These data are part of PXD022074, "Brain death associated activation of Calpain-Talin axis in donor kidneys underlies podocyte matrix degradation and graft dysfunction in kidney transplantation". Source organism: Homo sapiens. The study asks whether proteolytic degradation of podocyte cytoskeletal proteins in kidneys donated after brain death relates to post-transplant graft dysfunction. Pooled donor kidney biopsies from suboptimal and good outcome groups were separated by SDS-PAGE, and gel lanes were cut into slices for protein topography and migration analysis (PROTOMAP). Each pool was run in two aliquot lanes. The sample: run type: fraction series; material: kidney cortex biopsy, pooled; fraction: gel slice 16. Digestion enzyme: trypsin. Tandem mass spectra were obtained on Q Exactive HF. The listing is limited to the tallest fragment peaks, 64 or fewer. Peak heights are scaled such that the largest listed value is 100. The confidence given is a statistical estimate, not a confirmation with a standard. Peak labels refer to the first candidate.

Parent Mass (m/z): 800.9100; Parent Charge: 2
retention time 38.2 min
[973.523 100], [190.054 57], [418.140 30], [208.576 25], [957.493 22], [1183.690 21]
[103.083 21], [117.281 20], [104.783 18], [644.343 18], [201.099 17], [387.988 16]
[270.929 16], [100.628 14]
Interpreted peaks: y9 (973.523), b1 (190.054), b3 (418.140), y11 (1183.690)
Best hit: [Acetyl]-M[Oxidation]NNPIPSNLKSEAK
How sure: possible, 60%
Close rivals: none in contention